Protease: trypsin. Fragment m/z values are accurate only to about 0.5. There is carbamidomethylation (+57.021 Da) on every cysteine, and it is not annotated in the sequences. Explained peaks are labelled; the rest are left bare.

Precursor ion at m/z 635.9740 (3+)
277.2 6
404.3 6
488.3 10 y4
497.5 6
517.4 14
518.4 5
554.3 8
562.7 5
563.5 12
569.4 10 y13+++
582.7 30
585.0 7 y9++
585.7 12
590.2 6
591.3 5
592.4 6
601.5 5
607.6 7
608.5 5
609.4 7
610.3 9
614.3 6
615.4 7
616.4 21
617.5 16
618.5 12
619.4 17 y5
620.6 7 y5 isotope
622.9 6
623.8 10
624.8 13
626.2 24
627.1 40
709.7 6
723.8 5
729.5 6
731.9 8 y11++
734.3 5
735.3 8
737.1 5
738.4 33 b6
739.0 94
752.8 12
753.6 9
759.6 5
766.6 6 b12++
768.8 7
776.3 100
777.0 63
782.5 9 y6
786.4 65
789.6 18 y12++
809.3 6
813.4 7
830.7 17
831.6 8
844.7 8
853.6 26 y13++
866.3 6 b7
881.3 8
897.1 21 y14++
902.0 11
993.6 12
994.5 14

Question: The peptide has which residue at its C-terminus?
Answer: K = lysine.

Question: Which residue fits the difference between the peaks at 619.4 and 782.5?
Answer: The gap amounts to 163.1; the matching residue is tyrosine (Y) at residue mass 163.1.

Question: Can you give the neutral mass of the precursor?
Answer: Applying (m/z − 1.00728) × 3 yields 1904.900 Da.

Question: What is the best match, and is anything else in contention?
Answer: LSQDFFKEEYMLNNK
Confidence: confident